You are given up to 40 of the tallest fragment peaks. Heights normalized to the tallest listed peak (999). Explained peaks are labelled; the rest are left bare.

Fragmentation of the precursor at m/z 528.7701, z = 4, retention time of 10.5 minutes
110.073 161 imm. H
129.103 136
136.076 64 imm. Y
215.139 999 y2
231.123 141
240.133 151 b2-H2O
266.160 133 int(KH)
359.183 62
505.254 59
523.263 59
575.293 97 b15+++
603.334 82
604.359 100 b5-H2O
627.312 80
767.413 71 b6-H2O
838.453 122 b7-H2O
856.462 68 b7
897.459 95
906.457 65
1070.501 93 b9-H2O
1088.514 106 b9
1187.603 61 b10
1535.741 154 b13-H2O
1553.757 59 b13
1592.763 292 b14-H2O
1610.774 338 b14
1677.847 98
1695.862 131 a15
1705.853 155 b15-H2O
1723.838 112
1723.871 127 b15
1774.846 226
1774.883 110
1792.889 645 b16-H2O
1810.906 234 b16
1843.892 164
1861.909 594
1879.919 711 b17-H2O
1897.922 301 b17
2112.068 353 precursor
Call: EKHKVYACEVTHQGLSSPV
Est. probability: 90%
Alternative assignments: none
Modifications: none | Formula: C92H146N26O29S | Residues whose order the peaks leave open: E1-A7, C8-E9, T11-Q13, P18-V19

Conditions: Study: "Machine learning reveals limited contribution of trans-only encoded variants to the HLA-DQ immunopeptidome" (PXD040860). Material from Homo sapiens was analysed. Experimental condition: run type: fraction series; strain: IHW09090; material: HLA-homozygous B lymphoblastoid cells; medium: RPMI with 15% fetal bovine serum and sodium pyruvate; extract: HLA-DQ-bound peptides (SPVL3 antibody affinity eluate); fraction: RP-HPLC fraction 19. Enzyme field: none; sample not digested. The measurements were made on TripleTOF 5600.